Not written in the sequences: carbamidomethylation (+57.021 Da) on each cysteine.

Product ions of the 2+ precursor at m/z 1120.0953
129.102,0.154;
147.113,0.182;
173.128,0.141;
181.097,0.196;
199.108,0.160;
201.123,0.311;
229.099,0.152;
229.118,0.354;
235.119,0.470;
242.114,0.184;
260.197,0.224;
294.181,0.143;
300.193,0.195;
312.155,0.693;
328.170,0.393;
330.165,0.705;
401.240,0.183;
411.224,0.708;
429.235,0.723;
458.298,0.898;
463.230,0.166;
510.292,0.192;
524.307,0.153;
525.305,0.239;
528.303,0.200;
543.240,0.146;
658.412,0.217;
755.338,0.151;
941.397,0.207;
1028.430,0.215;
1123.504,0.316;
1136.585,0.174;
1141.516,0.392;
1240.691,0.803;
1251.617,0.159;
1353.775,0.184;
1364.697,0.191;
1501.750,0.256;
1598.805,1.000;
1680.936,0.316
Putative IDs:
1. VETVVLPHLDYEADSLPTIK, 99%
Calculated mass: 2238.1784 Da | Intensity explained: 69% | Bond coverage: 13 of 19 | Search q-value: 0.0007 | Protein: Glyoxylate reductase/hydroxypyruvate reductase (LOC118272233, A0A9R0D8U9) | Position in protein: 25-44 | Species: Spodoptera frugiperda | Measured neutral mass: 2238.176 Da
Peak annotations:
129.102,0.154 <y1-18>;
147.113,0.182 <y1>;
173.128,0.141 <?>;
181.097,0.196 <int. PT-18>;
199.108,0.160 <int. PT>;
201.123,0.311 <a2>;
229.099,0.152 <?>;
229.118,0.354 <b2>;
235.119,0.470 <int. PH>;
242.114,0.184 <?>;
260.197,0.224 <y2>;
294.181,0.143 <?>;
300.193,0.195 <int. TVV>;
312.155,0.693 <b3-18>;
328.170,0.393 <?>;
330.165,0.705 <b3>;
401.240,0.183 <a4>;
411.224,0.708 <b4-18>;
429.235,0.723 <b4>;
458.298,0.898 <y4>;
463.230,0.166 <int. PHLD>;
510.292,0.192 <b5-18>;
524.307,0.153 <?>;
525.305,0.239 <?>;
528.303,0.200 <b5>;
543.240,0.146 <?>;
658.412,0.217 <y6>;
755.338,0.151 <int. PHLDYE>;
941.397,0.207 <?>;
1028.430,0.215 <?>;
1123.504,0.316 <?>;
1136.585,0.174 <y10>;
1141.516,0.392 <?>;
1240.691,0.803 <?>;
1251.617,0.159 <y11>;
1353.775,0.184 <?>;
1364.697,0.191 <y12>;
1501.750,0.256 <y13>;
1598.805,1.000 <y14>;
1680.936,0.316 <?>

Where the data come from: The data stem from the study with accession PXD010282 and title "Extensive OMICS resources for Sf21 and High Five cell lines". Species listed for the study: Spodoptera frugiperda and Trichoplusia ni. Cell pellets lysed by sonication in RapiGest, reduced/alkylated, TCA precipitated, LysC/trypsin digested, HLB desalted, offline high-pH RP fractionation into 10 pooled fractions; nanoLC-MS/MS DDA HCD on Orbitrap Fusion Lumos. The enzyme used for digestion was trypsin. Fragments with a clear isotope pattern were recalculated as singly charged ions.